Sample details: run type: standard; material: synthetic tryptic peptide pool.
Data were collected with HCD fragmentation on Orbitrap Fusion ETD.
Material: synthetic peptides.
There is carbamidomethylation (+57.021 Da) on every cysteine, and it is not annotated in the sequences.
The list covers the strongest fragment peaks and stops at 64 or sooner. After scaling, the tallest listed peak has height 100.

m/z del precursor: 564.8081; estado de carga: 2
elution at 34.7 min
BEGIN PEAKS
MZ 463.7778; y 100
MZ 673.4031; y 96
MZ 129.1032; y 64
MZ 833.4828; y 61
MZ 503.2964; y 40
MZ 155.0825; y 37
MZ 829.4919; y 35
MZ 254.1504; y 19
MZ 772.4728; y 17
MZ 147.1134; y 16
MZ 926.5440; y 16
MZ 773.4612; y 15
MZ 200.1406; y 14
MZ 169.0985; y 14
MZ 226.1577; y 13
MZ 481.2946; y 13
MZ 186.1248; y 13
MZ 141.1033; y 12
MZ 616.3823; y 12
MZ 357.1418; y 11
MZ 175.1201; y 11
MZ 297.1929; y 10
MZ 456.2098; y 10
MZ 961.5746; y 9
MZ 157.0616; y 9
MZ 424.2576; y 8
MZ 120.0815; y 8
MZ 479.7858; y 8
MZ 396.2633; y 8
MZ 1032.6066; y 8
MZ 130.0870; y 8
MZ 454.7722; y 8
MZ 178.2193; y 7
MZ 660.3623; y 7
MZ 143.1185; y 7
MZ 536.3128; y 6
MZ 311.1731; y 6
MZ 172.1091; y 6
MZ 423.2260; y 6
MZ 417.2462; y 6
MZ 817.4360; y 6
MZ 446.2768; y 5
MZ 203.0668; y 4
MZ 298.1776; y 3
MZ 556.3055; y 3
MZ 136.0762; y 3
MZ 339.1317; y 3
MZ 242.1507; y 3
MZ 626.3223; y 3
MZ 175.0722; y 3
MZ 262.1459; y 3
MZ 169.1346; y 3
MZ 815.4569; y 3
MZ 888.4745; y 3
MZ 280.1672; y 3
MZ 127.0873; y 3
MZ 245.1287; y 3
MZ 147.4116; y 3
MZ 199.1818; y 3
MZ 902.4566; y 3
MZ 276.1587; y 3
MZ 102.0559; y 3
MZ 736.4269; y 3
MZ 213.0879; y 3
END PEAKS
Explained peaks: 175.1201 (y1); 446.2768 (y4); 503.2964 (y5); 616.3823 (y6); 673.4031 (y7); 772.4728 (y8); 829.4919 (y9); 926.5440 (y10); 463.7778 (y10^2); 203.0668 (b2); 357.1418 (b4); 456.2098 (b5); 626.3223 (b7); 245.1287 (y2-NH3); 454.7722 (y10-H2O^2); 339.1317 (b4-H2O); 175.0722 (a2); 127.0873 (int PG-CO); 155.0825 (int PG); 213.0879 (int DP); 242.1507 (int LGA); 254.1504 (int PGV); 311.1731 (int PGVG); 424.2576 (int PGVGL)
Candidate: SDPGVGLGALSR
P(correct): 0.99
Next best: nothing close
Modified residues: none | Elemental formula: C47H81N15O17 | Calculated mass: 1127.5935 Da | Explained intensity: 54% | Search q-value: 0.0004 | Precursor neutral mass: 1127.602 Da